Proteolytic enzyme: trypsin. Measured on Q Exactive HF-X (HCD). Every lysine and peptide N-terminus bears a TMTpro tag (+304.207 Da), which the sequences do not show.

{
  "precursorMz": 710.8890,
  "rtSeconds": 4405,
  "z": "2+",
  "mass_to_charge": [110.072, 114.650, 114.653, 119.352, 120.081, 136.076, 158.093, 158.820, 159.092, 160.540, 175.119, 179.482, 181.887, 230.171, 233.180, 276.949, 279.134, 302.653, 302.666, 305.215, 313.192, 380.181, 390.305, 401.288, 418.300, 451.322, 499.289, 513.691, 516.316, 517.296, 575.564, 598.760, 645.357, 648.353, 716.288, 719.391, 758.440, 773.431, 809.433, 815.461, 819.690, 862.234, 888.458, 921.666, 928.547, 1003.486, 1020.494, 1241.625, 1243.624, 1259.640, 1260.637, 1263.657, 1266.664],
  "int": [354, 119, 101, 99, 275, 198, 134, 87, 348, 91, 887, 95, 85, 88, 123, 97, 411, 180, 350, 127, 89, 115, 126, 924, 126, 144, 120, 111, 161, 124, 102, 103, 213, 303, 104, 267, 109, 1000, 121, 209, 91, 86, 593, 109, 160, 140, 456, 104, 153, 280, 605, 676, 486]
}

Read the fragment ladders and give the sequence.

Precursor m/z 710.8890 at 2+ works out to 1419.763 Da neutral mass.

Reading from the C-terminal end, the y series starts at water plus a proton (19.018):
y1 175.119: +156.101 = R
y3 401.288: +226.169 = perhaps L/I + L/I
y4 516.316: +115.028 = D
y6 773.431: +257.115 = possibly A + W, or E + Q
y7 888.458: +115.027 = D
y8 1003.486: +115.028 = D
From: last y ion; to: whole peptide (MH+); difference: 417.28 = L/I with the terminal +304.21

b series, N-terminal end first, starting from the mass of a proton (1.007):
b1 418.300: +417.293 = L/I with the terminal +304.21
b3 648.353: +230.053 = perhaps D + D
b4 719.391: +71.038 = A
b6 1020.494: +301.103 = possibly D + W
(MH+ - H2O) less the final b ion: 382.27 = residues not identified by this step

Joining the ladders at b 719.391 and y 516.316: 186.07 = W

Result: LDDAWD[226.169]R, incomplete where a mass is shown. Any L could be I.

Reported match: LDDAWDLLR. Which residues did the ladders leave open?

LL accounts for the 226.169 gap (calc. 226.168).
The whole peptide comes to 1419.768 Da, against 1419.763 measured.

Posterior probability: 90%
Peak annotations: 158.093 y1-17; 159.092 immonium W; 175.119 y1; 305.215 cleaved tag; 390.305 a1; 401.288 y3; 418.300 b1; 499.289 y4-17; 516.316 y4; 648.353 b3; 719.391 b4; 773.431 y6; 888.458 y7; 1003.486 y8; 1020.494 b6